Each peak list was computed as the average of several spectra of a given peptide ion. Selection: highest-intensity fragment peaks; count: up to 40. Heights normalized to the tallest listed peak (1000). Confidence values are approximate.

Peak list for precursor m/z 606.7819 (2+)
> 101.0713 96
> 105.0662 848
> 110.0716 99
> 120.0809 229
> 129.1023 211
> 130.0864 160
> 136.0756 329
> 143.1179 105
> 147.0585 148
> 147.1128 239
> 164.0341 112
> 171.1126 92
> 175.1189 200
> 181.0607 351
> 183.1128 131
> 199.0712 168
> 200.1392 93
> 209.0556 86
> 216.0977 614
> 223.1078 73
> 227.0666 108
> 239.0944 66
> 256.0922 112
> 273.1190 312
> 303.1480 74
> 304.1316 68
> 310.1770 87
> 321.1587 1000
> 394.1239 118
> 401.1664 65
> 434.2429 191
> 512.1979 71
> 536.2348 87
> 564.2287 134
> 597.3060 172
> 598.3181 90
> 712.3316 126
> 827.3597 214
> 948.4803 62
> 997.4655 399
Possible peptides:
#1 SQGLDDYIC(pam)K: secure, 99%
Modified residues: propionamide on C9 | Elemental formula: C51H81N13O19S | Explained intensity: 62% | Stretches of unproven order: S1-Q2
Fragment matches: 147.1128 y1; 321.1587 y2; 434.2429 y3; 597.3060 y4; 712.3316 y5; 827.3597 y6; 997.4655 y8; 216.0977 b2; 273.1190 b3; 129.1023 y1-H2O; 130.0864 y1-NH3; 303.1480 y2-H2O; 304.1316 y2-NH3; 199.0712 b2-NH3; 256.0922 b3-NH3; 143.1179 internal-GL-CO; 171.1126 internal-GL; 394.1239 internal-DDY; 401.1664 internal-GLDD; 101.0713 Imm-Q; 136.0756 Imm-Y; 598.3181 y4 13C

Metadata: This sample is of Escherichia coli origin. Acquired with HCD fragmentation.